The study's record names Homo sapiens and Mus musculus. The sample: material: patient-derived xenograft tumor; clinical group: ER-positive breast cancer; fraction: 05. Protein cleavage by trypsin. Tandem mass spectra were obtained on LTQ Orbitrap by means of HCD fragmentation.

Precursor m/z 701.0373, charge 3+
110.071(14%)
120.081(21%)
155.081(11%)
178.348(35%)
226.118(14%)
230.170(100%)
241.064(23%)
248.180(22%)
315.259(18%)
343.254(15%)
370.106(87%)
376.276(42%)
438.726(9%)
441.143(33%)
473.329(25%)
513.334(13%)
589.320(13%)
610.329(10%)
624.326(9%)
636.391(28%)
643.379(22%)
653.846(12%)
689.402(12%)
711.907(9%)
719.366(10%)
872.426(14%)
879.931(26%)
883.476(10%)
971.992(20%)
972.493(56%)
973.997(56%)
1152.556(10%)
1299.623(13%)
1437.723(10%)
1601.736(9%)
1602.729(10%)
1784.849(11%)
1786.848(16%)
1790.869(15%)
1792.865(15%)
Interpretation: [TMT6plex]-ISATSIFFESMPYK[TMT6plex] plus a sodium ion in place of a proton (+21.982 Da), site not determined
How sure: 0.40
Fragment ions: 120.081 immonium F | 230.170 whole tag | 315.259 a1 | 343.254 b1 | 370.106 int. E[Cation:Na]SM | 376.276 y1 | 473.329 a3 | 636.391 y3 | 689.402 b5 | 879.931 y13²⁺ | 1152.556 y7 | 1299.623 y8